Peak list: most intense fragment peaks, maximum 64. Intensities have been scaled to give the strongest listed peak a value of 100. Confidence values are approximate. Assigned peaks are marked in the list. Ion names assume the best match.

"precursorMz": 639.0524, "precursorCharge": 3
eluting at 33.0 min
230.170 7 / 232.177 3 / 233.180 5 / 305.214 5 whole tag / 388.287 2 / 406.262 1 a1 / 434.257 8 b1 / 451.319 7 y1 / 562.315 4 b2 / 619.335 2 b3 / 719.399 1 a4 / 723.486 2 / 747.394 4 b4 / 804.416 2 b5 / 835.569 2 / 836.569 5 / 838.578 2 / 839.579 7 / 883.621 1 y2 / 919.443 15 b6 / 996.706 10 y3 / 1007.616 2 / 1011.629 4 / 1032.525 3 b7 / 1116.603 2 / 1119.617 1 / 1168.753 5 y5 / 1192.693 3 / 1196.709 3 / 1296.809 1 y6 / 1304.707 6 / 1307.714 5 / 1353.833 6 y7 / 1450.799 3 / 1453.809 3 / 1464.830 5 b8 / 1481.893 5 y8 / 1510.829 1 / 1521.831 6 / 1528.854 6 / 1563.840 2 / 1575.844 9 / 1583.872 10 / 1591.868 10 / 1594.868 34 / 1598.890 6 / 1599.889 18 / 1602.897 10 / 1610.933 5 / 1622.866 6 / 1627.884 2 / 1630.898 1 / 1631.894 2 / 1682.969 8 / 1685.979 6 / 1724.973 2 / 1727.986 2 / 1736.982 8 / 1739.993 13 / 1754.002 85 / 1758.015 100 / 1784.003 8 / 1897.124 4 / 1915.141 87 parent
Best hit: [TMTpro]-EQGQGDLK[TMTpro]K[TMTpro]
Chance of being right: 90%
PTMs: a TMTpro tag on the N-terminus, a TMTpro tag on K8 and a TMTpro tag on K9; Share of listed intensity explained: 29%; Observed mass: 1914.135 Da

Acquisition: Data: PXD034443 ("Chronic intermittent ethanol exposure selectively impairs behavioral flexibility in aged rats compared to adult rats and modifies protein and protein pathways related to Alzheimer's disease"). Organism of origin: Rattus norvegicus. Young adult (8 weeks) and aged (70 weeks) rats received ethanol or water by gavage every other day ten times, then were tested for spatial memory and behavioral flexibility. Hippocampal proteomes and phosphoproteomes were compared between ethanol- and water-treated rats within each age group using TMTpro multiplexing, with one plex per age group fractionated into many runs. The peptides come from proteins digested with trypsin. Spectra were acquired on Q Exactive HF.